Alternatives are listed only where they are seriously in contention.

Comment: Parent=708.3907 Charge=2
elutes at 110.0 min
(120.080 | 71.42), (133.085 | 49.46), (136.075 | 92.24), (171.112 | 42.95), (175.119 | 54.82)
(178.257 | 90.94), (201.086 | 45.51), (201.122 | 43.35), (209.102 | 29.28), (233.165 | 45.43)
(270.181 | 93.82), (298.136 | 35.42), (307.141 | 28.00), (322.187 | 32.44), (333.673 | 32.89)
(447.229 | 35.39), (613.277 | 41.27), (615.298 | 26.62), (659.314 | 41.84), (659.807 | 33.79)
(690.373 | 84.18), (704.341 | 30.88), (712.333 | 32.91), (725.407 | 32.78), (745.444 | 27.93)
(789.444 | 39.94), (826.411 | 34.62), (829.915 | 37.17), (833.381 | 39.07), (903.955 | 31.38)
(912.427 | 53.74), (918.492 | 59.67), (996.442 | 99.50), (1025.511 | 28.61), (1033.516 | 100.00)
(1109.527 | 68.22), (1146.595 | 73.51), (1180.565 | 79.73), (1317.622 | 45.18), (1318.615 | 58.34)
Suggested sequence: GIVLDEVTEVSVR
Probability: 99%
Formula: C61H106N16O22 | Monoisotopic mass: 1414.7668 Da | Mass error: +0.1 ppm | Matched intensity: 27% | Residues the ladder does not order: G1-I2, T8-V12
Interpreted peaks:
(120.080 | 71.42) unassigned, (133.085 | 49.46) unassigned, (136.075 | 92.24) unassigned, (171.112 | 42.95) b2, (175.119 | 54.82) y1
(178.257 | 90.94) unassigned, (201.086 | 45.51) unassigned, (201.122 | 43.35) unassigned, (209.102 | 29.28) unassigned, (233.165 | 45.43) unassigned
(270.181 | 93.82) b3, (298.136 | 35.42) unassigned, (307.141 | 28.00) unassigned, (322.187 | 32.44) unassigned, (333.673 | 32.89) unassigned
(447.229 | 35.39) unassigned, (613.277 | 41.27) unassigned, (615.298 | 26.62) unassigned, (659.314 | 41.84) unassigned, (659.807 | 33.79) unassigned
(690.373 | 84.18) y6, (704.341 | 30.88) unassigned, (712.333 | 32.91) unassigned, (725.407 | 32.78) unassigned, (745.444 | 27.93) unassigned
(789.444 | 39.94) y7, (826.411 | 34.62) unassigned, (829.915 | 37.17) unassigned, (833.381 | 39.07) unassigned, (903.955 | 31.38) unassigned
(912.427 | 53.74) unassigned, (918.492 | 59.67) y8, (996.442 | 99.50) unassigned, (1025.511 | 28.61) unassigned, (1033.516 | 100.00) y9
(1109.527 | 68.22) unassigned, (1146.595 | 73.51) y10, (1180.565 | 79.73) unassigned, (1317.622 | 45.18) unassigned, (1318.615 | 58.34) unassigned
Probable second peptide in the scan: HLNM(ox)TVAELFLDIHAIYEEQQGSR [z=4] - 447.229: y4; 613.277: b5; 912.427: b8; 996.442: y8; 1025.511: b9; 1109.527: y9; 1317.622: y11

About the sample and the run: Yeast (Saccharomyces cerevisiae) strains expressing HA-tagged Tom40 or a Tom40-18 variant were compared with a pdr5-deletion strain carrying the empty p426-ADH vector, four replicates each. The design likely probes proteins associated with the mitochondrial outer membrane translocase Tom40. Cleavage enzyme: trypsin. Tandem mass spectra were obtained by HCD.